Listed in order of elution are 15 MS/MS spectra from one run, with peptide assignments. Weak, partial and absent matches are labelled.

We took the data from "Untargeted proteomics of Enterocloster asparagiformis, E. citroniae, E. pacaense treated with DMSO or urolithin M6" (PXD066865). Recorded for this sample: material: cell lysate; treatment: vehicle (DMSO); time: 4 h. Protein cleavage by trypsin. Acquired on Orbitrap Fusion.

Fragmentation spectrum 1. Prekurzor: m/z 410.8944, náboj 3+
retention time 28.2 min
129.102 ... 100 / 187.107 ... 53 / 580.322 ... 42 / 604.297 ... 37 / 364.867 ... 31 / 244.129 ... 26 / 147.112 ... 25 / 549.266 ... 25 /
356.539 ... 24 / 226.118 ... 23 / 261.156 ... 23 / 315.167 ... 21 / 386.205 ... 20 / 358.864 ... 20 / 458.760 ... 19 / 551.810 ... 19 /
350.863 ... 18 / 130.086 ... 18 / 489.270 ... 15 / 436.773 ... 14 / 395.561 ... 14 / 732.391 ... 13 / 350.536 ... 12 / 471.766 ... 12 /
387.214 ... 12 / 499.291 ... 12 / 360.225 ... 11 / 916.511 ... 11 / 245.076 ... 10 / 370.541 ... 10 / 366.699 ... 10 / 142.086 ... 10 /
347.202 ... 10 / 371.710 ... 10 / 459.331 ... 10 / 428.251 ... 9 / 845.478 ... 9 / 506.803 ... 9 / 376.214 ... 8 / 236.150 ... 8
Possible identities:
- AGK(cm)ALKDEVNK, 75%
Identified fragments:
147.112: y1
261.156: y2
360.225: y3
489.270: y4
604.297: y5
732.391: y6
366.699: y6++
845.478: y7
916.511: y8
458.760: y8++
551.810: y9++
580.322: y10++
387.214: y10+++
315.167: b3
386.205: b4
499.291: b5
371.710: b7++
129.102: y1-H2O
130.086: y1-NH3
244.129: y2-NH3
245.076: int DE
428.251: int GK(cm)AL

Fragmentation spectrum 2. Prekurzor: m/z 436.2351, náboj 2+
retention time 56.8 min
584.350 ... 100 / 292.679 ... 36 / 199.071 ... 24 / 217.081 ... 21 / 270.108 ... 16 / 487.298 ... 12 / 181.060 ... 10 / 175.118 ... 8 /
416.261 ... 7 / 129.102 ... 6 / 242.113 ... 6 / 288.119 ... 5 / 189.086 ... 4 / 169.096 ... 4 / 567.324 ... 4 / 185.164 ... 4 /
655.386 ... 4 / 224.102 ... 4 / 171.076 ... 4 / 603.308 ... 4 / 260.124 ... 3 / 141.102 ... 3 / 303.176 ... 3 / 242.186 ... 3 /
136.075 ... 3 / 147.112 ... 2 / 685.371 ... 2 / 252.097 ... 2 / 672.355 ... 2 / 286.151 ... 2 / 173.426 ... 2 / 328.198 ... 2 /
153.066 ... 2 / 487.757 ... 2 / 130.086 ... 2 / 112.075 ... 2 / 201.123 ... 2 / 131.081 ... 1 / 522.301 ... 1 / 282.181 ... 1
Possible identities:
- (fo)-STAPALQR, 65%
- S(fo)TAPALQR, 20%
- ST(fo)APALQR, 5%
Same sequence; the site is what is uncertain.
Identified fragments (top candidate):
175.118: y1
303.176: y2
416.261: y3
487.298: y4
584.350: y5
292.679: y5++
655.386: y6
328.198: y6++
217.081: b2
288.119: b3
286.151: y2-NH3
567.324: y5-NH3
199.071: b2-H2O
270.108: b3-H2O
189.086: a2
260.124: a3
141.102: int AP-CO
169.096: int AP
282.181: int PAL

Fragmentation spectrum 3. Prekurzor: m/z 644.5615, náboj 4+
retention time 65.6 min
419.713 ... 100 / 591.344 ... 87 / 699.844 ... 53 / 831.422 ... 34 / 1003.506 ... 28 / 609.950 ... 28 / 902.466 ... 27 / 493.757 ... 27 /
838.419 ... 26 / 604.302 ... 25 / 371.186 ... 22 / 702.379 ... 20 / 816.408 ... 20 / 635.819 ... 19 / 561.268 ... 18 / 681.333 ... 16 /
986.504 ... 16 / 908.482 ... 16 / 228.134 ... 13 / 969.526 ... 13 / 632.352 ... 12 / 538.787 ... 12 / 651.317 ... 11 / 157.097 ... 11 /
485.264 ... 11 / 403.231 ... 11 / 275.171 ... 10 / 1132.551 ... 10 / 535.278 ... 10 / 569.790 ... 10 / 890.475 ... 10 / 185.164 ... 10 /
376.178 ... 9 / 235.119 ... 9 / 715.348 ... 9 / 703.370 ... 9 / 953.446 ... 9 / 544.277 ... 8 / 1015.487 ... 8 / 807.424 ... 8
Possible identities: not identified

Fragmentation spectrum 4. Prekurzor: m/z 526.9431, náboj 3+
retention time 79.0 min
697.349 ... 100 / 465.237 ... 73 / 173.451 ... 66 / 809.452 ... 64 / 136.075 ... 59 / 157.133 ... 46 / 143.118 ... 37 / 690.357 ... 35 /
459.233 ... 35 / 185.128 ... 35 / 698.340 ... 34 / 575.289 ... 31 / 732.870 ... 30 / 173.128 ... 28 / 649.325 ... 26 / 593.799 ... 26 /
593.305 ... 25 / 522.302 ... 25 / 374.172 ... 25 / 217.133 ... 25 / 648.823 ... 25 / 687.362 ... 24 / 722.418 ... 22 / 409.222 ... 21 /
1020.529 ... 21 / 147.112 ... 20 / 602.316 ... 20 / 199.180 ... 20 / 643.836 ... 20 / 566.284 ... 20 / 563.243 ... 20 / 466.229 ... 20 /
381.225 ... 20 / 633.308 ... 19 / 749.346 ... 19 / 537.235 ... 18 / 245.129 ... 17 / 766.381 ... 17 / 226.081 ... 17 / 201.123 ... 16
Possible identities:
- IAPFEYFSNKPHK selected as M+1, 99%
Protein's organism: Enterocloster citroniae
Order not fixed by the main ion series: Y6-K10, P11-H12
Identified fragments:
147.112: y1
381.225: y3
1020.529: y8
575.289: y9++
648.823: y10++
697.349: y11++
465.237: y11+++
732.870: y12++
185.128: b2
566.284: y9-H2O++
157.133: a2
374.172: int PFE
537.235: int PFEY
136.075: Y immonium
649.325: y10++ isotope

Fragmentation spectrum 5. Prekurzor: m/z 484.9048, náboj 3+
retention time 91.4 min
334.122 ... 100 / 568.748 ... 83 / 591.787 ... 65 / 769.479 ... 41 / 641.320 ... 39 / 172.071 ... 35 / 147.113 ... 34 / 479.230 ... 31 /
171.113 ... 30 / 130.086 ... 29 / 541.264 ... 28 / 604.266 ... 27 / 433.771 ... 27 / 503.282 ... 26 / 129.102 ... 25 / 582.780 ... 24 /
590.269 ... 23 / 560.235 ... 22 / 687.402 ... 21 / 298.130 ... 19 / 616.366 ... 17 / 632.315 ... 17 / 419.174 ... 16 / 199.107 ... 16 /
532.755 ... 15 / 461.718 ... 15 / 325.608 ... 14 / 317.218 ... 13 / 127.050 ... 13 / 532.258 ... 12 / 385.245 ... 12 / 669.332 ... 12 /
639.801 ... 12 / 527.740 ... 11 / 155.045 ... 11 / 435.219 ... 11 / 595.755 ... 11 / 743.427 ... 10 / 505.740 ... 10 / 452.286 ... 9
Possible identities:
- GNVTAADVAIADAVK and a calcium ion in place of two protons (+37.947 Da), position not fixed by the fragments, 90%
Protein's organism: Enterocloster citroniae
Identified fragments:
147.113: y1
317.218: y3
503.282: y5
616.366: y6
687.402: y7
505.740: y10++
541.264: y11++
591.787: y12++
641.320: y13++
172.071: b2
129.102: y1-H2O
130.086: y1-NH3
532.258: y11-H2O++
532.755: y11-NH3++
582.780: y12-H2O++
632.315: y13-H2O++
155.045: b2-NH3
479.230: p-NH3+++
171.113: int VA

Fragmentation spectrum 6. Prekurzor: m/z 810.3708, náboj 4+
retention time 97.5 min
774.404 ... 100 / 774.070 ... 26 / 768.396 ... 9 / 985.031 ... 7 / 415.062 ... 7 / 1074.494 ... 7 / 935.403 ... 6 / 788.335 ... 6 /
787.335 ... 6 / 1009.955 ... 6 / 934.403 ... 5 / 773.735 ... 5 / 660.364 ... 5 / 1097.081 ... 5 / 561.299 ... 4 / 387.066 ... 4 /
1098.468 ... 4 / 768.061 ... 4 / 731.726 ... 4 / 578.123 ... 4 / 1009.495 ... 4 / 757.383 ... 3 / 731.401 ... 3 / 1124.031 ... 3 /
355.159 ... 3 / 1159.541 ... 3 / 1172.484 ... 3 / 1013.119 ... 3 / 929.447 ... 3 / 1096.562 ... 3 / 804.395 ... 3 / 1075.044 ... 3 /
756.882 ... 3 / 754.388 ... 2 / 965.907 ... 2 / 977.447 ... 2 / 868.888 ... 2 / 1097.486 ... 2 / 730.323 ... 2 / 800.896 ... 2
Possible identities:
- GM[+15.9949]HKVEVPDSWKNC[+58.0055]EDEGLDYAVVTEGR selected as M+1, 55%
Identified fragments:
561.299: y5
660.364: y6
731.401: y7
1009.495: b9
1172.484: b20++

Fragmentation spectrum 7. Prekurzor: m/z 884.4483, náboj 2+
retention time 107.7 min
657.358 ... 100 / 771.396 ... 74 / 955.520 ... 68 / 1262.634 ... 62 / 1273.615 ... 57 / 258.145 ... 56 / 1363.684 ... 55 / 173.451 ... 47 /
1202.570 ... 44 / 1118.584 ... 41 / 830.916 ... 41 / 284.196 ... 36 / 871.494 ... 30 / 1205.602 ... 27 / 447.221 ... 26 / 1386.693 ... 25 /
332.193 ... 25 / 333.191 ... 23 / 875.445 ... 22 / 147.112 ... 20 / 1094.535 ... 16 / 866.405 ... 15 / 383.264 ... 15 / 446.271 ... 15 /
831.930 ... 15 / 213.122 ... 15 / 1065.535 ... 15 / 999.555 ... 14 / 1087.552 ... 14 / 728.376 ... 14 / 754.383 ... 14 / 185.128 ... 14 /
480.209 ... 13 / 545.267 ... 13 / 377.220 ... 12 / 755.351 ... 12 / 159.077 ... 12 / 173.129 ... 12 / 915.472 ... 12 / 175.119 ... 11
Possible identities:
- TGVFTGSYAINPLN(deam)GQK, 99%
Error: -1.1 ppm
Protein's organism: Enterocloster hominis
Order not fixed by the main ion series: T1-G2, A9-I10, P12-L13, G15-Q16
Identified fragments:
147.112: y1
332.193: y3
447.221: y4
657.358: y6
771.396: y7
955.520: y9
1118.584: y10
1205.602: y11
1262.634: y12
1363.684: y13
159.077: b2
258.145: b3
754.383: y7-NH3
545.267: b6-H2O
866.405: b9-H2O
875.445: p-H2O++
185.128: int AI

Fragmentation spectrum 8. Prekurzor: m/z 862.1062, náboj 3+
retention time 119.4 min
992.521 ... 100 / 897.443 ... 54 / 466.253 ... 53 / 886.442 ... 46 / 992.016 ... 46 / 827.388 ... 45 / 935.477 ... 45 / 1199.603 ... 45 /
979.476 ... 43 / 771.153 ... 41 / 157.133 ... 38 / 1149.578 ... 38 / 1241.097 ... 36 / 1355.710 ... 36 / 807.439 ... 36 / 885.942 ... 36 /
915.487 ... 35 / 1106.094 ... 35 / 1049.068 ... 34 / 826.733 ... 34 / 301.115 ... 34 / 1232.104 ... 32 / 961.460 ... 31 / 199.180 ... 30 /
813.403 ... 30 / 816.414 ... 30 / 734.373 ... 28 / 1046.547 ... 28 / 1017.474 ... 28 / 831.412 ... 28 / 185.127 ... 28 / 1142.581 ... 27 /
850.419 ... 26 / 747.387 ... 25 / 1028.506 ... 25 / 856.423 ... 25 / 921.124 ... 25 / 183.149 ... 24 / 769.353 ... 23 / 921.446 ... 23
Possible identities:
- GQDADILVVANMPLKGEVIEGC[+58.0055]PR selected as M+2, 90%
Protein's organism: [Clostridium] asparagiforme
Identified fragments:
831.412: y7
1017.474: y9
1355.710: y12
885.942: y16++
935.477: y17++
992.016: y18++
1106.094: y20++
301.115: b3
813.403: y7-H2O
886.442: y16++ isotope
992.521: y18++ isotope

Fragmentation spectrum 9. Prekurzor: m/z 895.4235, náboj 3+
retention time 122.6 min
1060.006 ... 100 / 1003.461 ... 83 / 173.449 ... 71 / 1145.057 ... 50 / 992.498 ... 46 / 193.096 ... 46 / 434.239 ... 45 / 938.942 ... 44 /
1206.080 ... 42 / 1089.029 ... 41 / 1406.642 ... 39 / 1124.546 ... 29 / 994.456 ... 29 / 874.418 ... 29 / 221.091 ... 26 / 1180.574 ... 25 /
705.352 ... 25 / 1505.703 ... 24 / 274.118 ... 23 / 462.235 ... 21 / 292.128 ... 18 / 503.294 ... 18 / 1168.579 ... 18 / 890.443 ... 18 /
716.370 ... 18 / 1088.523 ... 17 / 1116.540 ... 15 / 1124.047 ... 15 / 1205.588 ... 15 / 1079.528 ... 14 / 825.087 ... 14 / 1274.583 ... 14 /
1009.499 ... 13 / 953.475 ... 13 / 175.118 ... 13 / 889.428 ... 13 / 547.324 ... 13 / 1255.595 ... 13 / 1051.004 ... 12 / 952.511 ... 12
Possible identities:
- SWYAGTIEPERFSDDALLNDVER selected as M+1, 75%
Identified fragments:
175.118: y1
1009.499: y17++
1060.006: y18++
1088.523: y19++
1124.047: y20++
1205.588: y21++
274.118: b2
1051.004: y18-H2O++
1079.528: y19-H2O++
889.428: p-NH3+++
292.128: int YAG
1089.029: y19++ isotope
1124.546: y20++ isotope
1206.080: y21++ isotope

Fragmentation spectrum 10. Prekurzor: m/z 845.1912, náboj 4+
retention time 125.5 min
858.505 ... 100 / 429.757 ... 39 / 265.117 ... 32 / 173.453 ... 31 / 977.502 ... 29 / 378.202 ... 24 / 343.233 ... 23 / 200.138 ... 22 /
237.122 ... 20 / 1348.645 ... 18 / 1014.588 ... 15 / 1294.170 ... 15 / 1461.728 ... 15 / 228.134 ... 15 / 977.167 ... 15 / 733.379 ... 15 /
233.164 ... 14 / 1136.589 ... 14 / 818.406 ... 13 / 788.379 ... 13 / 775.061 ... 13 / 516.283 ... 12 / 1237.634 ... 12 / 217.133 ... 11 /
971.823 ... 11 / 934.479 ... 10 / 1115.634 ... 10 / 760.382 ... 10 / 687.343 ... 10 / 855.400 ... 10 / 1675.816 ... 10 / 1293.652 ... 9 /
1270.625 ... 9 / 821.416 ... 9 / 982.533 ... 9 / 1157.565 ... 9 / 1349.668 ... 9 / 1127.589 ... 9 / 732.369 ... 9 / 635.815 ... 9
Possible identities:
- TYIAPFVNAEGPQYLVIEDKFPN(deam)GRPALEK, 40%
Identified fragments:
982.533: y9
1136.589: y20++
1293.652: y23++
977.167: y26+++
265.117: b2
378.202: b3
977.502: b9
1127.589: y20-H2O++
237.122: a2

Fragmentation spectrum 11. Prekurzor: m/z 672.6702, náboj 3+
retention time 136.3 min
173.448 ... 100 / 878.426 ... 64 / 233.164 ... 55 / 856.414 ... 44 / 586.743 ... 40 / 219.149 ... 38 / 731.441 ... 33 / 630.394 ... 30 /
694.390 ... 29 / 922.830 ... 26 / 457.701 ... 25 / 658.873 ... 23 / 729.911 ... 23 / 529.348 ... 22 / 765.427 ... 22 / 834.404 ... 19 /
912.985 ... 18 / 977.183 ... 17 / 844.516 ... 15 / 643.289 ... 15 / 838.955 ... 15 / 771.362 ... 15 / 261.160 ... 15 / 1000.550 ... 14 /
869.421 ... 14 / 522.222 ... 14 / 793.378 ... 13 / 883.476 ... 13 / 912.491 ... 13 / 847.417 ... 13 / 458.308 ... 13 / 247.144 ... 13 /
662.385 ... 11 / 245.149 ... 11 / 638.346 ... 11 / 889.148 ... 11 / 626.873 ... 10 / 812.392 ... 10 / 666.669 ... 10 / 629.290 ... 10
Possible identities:
- FIGLTGATDEELTTALIGR and a calcium ion in place of two protons (+37.947 Da), position not fixed by the fragments, 40%
Identified fragments:
458.308: y4
529.348: y5
630.394: y6
731.441: y7
793.378: y15++
878.426: y17++
261.160: b2
869.421: y17-H2O++
233.164: a2
666.669: p-H2O+++

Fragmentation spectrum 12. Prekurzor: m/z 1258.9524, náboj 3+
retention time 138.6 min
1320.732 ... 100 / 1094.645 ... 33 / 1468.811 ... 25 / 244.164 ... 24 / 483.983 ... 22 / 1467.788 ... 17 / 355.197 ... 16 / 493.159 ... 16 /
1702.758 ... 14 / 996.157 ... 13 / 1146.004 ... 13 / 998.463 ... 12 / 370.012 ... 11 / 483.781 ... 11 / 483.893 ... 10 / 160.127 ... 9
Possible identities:
- VTGTGDTIC[+58.0055]DEKNPVILESM[+15.9949]EFPEPVIDIAIEPK selected as M+1, 60%
Identified fragments:
244.164: y2
1094.645: y10
1320.732: y12
1467.788: y13
355.197: y3-H2O
493.159: int ESM[+15.9949]E

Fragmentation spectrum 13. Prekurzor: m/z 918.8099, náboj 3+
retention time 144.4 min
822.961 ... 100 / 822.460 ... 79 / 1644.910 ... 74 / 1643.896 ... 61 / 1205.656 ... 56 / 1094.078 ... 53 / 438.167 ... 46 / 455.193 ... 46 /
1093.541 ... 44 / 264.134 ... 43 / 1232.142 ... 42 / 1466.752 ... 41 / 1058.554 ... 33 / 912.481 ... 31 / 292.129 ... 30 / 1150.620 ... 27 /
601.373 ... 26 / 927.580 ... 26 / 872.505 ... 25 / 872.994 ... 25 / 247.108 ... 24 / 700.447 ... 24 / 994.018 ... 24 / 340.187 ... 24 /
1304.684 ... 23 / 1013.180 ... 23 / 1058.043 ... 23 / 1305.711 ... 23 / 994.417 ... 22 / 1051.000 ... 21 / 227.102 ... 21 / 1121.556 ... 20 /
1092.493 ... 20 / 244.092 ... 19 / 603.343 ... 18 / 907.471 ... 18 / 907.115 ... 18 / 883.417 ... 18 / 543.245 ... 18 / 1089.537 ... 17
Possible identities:
- QYYLAEN(deam)EVPELVYDNLVQAVRK, 80%
- QYYLAENEVPELVYDNLVQAVRK selected as M+1, 10%
Deamidation and a 13C precursor both add about 1 Da.
Identified fragments (top candidate):
601.373: y5
700.447: y6
927.580: y8
1205.656: y10
603.343: y10++
1643.896: y14
822.460: y14++
994.018: y17++
1058.554: y18++
1094.078: y19++
1150.620: y20++
1232.142: y21++
292.129: b2
455.193: b3
1304.684: y22-H2O++
438.167: b3-NH3
994.417: b8-H2O
264.134: a2
227.102: int PE
340.187: int PEL
822.961: y14++ isotope
1644.910: y14 isotope

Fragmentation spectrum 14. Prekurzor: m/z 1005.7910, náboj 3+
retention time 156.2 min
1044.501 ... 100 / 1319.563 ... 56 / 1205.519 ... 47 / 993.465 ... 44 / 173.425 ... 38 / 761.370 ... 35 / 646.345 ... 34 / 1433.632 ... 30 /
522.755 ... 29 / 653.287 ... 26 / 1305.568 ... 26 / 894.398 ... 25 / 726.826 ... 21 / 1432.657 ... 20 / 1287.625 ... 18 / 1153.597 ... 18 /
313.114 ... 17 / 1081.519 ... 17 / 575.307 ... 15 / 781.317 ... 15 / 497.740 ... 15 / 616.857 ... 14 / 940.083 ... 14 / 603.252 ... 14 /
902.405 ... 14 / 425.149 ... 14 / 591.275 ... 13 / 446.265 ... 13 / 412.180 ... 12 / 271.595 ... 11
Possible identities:
- YNM[+15.9949]VQELVDGGTFLLNC[+58.0055]PWDAEGLEK, 90%
Protein's organism: [Clostridium] asparagiforme
Identified fragments:
446.265: y4
575.307: y5
646.345: y6
761.370: y7
1044.501: y9
522.755: y9++
1205.519: y10
603.252: y10++
1319.563: y11
1432.657: y12
425.149: b3
781.317: b6
894.398: b7
993.465: b8
1287.625: y23-NH3++
1305.568: b12-H2O

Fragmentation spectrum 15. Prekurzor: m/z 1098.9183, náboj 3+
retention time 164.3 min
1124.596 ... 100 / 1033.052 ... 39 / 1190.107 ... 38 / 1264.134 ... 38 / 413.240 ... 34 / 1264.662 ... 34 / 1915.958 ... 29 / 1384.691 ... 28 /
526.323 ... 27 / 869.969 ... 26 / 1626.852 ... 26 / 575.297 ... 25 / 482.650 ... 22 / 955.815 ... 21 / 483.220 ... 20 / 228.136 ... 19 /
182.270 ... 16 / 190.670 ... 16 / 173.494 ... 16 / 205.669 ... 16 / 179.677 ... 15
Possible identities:
- LLDAIIEFMPSPLDIPAIKGVDLEGNEVER selected as M+1, 60%
Identified fragments:
869.969: y16++
1124.596: y21++
1190.107: y22++
1384.691: y25++
413.240: b4
526.323: b5